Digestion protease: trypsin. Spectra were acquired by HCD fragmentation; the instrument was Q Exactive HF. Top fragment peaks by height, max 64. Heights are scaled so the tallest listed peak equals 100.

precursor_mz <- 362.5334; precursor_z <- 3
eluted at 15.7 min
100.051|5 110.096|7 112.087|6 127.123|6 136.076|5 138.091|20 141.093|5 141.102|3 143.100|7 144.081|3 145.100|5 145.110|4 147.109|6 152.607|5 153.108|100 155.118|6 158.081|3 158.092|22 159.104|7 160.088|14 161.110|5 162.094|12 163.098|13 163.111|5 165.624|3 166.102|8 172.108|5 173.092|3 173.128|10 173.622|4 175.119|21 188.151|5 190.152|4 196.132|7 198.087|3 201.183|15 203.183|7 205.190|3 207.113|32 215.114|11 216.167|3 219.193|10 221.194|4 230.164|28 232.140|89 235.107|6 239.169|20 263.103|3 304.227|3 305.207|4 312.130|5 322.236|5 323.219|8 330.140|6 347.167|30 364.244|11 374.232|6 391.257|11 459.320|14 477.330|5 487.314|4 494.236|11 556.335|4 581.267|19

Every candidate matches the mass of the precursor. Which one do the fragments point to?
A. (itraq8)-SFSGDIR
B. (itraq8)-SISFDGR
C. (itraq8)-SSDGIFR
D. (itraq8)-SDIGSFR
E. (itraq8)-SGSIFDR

Pick B, (itraq8)-SISFDGR.

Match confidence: high
Peak assignments: 175.12 (y(1)) | 232.14 (y(2)) | 347.17 (y(3)) | 494.24 (y(4)) | 581.27 (y(5)) | 158.09 (y(1)-NH3) | 215.11 (y(2)-NH3) | 330.14 (y(3)-NH3) | 487.31 (b(2)-H2O) | 477.33 (a(2)) | 112.09 (R-NH3 immonium)